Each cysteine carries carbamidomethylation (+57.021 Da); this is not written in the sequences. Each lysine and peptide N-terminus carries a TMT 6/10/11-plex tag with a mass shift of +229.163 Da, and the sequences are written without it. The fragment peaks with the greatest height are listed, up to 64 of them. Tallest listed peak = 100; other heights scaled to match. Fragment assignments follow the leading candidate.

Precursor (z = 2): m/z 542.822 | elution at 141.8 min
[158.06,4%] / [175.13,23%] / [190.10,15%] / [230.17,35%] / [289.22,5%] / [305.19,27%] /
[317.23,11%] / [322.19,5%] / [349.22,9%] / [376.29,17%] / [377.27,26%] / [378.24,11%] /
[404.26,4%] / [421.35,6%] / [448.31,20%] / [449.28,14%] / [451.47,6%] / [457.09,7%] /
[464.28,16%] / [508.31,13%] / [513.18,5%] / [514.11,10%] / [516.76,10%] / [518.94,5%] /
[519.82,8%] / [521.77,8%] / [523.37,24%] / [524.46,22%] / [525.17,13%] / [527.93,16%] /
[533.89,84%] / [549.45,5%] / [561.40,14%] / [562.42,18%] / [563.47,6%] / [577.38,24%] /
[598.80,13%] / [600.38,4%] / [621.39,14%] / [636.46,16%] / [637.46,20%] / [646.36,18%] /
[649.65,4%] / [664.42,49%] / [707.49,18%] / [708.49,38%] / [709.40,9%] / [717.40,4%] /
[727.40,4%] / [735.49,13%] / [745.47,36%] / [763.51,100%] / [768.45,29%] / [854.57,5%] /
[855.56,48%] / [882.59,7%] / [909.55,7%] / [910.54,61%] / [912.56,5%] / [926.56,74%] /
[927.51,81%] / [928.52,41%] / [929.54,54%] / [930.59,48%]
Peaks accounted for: 175.13 y1 +R; 322.19 y2 +F; 421.35 y3 +V; 508.31 y4 +S; 621.39 y5 +L; 768.45 y6 +F; 317.23 b1 +S; 464.28 b2 +F; 577.38 b3 +L; 664.42 b4 +S; 763.51 b5 +V; 910.54 b6 +F; 158.06 y1-NH3; 305.19 y2-NH3; 404.26 y3-NH3; 646.36 b4-H2O; 745.47 b5-H2O; 289.22 a1; 549.45 a3; 636.46 a4; 735.49 a5; 882.59 a6; 533.89 precursor-H2O^2
Likeliest peptide: SFLSVFR
Chance of being right: 99%
Next best: none in contention
Formula: C49[13C]4H82N11[15N]O12
Explained intensity: 42%

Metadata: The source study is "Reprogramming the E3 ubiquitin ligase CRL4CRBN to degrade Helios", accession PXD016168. Sample source (organism): Homo sapiens. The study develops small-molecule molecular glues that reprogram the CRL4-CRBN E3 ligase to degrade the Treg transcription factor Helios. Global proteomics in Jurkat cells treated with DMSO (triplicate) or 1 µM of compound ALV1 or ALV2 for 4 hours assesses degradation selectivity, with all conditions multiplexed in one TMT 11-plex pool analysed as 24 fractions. Experimental condition: run type: fraction series; strain: Jurkat; material: cells; health: T-cell acute lymphoblastic leukemia cell line; time: 4 hours; tmt channels: vehicle (DMSO) x3, ALV1 1 µM, ALV2 1 µM; fraction: 8. Digestion protease: trypsin. Peptides were fragmented with CID and the spectra were recorded on Orbitrap Fusion Lumos. Fragment masses are of low resolution, good to about 0.5 m/z.